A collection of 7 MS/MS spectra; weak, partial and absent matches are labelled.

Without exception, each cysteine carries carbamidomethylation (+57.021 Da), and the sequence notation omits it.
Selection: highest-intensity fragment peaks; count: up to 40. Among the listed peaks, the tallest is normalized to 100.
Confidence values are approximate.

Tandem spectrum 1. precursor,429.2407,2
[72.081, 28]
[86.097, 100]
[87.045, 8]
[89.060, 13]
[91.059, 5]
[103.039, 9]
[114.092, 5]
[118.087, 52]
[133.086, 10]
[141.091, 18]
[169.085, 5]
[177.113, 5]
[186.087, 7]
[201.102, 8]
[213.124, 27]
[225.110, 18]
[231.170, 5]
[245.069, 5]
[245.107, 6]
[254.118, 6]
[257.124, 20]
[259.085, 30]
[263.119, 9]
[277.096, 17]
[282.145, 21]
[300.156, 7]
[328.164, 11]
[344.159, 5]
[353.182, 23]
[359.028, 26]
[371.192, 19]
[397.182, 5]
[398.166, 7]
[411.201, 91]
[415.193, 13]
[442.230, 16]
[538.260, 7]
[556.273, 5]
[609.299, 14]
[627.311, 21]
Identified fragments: y_1 118.087, y_2 231.170, b_2 213.124, b_3 300.156, b_4 371.192, b_5 442.230, b_6 556.273, b_7 627.311, b_3-H2O 282.145, b_4-H2O 353.182, b_6-H2O 538.260, b_7-H2O 609.299, a_1 114.092, int. AN 186.087, int. AAN 257.124, int. AANA 328.164, int. SAAN 344.159, Imm-V 72.081, Imm-L/I 86.097
Match: (+27.99)-IASAANAIV
How sure: 0.85

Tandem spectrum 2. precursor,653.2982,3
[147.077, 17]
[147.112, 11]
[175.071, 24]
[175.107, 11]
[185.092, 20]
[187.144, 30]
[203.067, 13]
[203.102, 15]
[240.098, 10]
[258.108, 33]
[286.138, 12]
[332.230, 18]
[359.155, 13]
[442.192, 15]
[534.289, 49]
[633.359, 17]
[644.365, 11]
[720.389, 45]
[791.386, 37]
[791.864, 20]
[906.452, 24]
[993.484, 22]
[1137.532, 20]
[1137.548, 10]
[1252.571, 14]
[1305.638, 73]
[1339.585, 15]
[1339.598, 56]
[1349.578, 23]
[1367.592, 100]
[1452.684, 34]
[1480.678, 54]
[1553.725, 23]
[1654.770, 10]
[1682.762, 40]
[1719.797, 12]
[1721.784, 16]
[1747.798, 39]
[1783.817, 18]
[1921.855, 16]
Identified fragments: y_1 147.112, y_3 332.230, y_5 534.289, y_6 633.359, y_7 720.389, y_9 906.452, y_10 993.484, y_12 1137.532, y_13 1252.571, y_14 1367.592, y_15 1480.678, y_17 1682.762, y_18 1783.817, b_2 175.071, y_14-H2O 1349.578, b_3-H2O 258.108, b_4-H2O 359.155, a_2 147.077, int. TT-CO 175.107, int. TT-H2O 185.092, int. SD 203.067, int. TT 203.102
Match: SSTTTIS(+27.99)DGSSDASVSDGKK
How sure: 0.55
Other possibilities: SSTTT(+27.99)ISDGSSDASVSDGKK, 0.25

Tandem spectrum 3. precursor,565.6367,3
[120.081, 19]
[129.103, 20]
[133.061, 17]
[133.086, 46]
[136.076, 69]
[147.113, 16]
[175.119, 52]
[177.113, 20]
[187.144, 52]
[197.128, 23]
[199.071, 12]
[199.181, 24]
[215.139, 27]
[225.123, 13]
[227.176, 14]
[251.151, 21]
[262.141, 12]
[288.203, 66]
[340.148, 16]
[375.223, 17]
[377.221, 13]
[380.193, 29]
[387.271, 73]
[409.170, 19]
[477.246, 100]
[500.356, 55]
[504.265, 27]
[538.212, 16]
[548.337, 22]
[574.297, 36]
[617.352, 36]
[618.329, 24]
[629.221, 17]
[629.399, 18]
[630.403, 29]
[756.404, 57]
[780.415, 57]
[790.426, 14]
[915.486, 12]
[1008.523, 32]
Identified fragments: y_1 147.113, y_2 262.141, y_3 375.223, y_4 504.265, y_5 617.352, y_6 780.415, y_8 1008.523, b_2 251.151, b_3 380.193, b_4 477.246, b_5 574.297, b_8 915.486, y_1-H2O 129.103, Imm-Y 136.076
Match: HLEPPLS(+27.99)IYLELDK
How sure: 0.55

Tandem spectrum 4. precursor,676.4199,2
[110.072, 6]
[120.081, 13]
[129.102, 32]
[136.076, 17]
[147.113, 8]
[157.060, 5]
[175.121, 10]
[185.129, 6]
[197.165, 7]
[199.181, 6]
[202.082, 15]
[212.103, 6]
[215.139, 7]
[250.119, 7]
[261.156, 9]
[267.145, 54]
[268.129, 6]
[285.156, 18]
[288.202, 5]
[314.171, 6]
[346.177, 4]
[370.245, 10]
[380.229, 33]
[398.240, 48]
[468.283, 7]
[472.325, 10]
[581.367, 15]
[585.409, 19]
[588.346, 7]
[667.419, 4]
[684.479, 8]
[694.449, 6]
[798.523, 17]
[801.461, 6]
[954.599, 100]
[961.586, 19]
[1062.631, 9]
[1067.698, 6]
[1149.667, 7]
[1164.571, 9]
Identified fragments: y_1 147.113, y_2 261.156, y_9 954.599, b_1 157.060, b_2 285.156, b_3 398.240, y_1-H2O 129.102, b_2-H2O 267.145, b_2-NH3 268.129, b_3-H2O 380.229, a_3 370.245, precursor-H2O++ 667.419, int. AL 185.129, int. PSIVA 468.283, int. PSIVAL 581.367
Match: (+27.99)-QKIPSIVALINK
How sure: 0.40

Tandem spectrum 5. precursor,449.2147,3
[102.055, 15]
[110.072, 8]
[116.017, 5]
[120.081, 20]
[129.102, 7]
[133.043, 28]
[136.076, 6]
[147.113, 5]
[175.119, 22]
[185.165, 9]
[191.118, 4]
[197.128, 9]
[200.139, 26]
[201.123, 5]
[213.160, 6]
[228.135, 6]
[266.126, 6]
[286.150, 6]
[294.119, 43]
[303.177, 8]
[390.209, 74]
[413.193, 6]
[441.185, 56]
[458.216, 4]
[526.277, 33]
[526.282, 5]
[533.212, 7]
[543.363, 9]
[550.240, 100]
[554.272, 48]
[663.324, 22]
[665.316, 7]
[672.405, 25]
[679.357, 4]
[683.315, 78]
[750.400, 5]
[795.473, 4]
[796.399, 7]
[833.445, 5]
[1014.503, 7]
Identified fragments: y_1 175.119, y_2 303.177, y_3 390.209, y_4 550.240, y_5 663.324, b_3 294.119, b_4 441.185, b_5 554.272, b_6 683.315, b_7 796.399, y_2-NH3 286.150, y_4-NH3 533.212, a_3 266.126, a_4 413.193, a_5 526.277, Imm-E 102.055, Imm-H 110.072, Imm-F 120.081, Imm-C(cam) 133.043
Match: (+27.99)-GAHFIELCSQR
How sure: 0.85

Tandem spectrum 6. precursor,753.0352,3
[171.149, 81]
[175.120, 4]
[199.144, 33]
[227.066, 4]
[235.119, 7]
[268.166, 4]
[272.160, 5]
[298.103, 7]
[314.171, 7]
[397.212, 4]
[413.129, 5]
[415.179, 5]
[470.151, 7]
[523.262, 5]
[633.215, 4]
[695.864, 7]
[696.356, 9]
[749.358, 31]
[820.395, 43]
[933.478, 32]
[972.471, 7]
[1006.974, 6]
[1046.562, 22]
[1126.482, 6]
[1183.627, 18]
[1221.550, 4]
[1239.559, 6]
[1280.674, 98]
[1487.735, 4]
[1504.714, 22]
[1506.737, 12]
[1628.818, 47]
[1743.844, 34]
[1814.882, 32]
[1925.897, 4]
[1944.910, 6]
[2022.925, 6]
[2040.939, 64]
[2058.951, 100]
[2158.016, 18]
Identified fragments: y_1 175.120, y_4 523.262, y_6 749.358, y_7 820.395, y_8 933.478, y_9 1046.562, y_10 1183.627, y_11 1280.674, y_14 1628.818, y_15 1743.844, y_16 1814.882, y_17++ 972.471, y_18 2058.951, y_19 2158.016, b_2 199.144, b_3 314.171, y_12-H2O++ 695.864, y_12-NH3++ 696.356, y_17-H2O 1925.897, y_18-H2O 2040.939, a_2 171.149, int. PH 235.119, int. VS(+27.99)EA 415.179
Match: VVS(+27.99)EADGYQPHLIAPEQGYR
How sure: 0.85

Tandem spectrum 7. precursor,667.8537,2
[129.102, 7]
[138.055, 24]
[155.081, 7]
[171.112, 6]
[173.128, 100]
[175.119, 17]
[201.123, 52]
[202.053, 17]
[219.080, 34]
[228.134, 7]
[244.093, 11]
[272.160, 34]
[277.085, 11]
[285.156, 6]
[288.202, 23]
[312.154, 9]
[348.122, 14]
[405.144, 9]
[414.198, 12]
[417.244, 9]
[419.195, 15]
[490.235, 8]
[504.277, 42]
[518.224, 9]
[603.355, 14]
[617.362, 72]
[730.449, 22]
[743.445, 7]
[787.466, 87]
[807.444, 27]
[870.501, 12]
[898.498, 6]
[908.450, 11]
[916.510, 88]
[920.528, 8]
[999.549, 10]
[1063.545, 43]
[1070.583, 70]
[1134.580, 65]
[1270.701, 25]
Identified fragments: y_1 175.119, y_2 288.202, y_3 417.244, y_4 504.277, y_5 617.362, y_6 730.449, y_7 787.466, y_8 916.510, y_9 1063.545, y_10 1134.580, b_2 201.123, b_3 272.160, b_4 419.195, y_8-H2O 898.498, y_9-CH4SO 999.549, y_10-CH4SO 1070.583, a_2 173.128, int. GI 171.112, int. AM(+15.99) 219.080, int. M(+15.99)E 277.085, int. AM(+15.99)E 348.122, int. AM(+15.99)EG 405.144
Match: SIAM(+15.99)EGILSELR
How sure: 0.99

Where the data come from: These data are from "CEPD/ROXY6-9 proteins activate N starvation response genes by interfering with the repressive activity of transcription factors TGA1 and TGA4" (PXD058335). Species: Arabidopsis thaliana. Enzymatic digestion was performed using trypsin. These spectra were measured on Q Exactive HF. Multiply charged fragments may be listed at their singly charged m/z, since the data were charge-deconvoluted.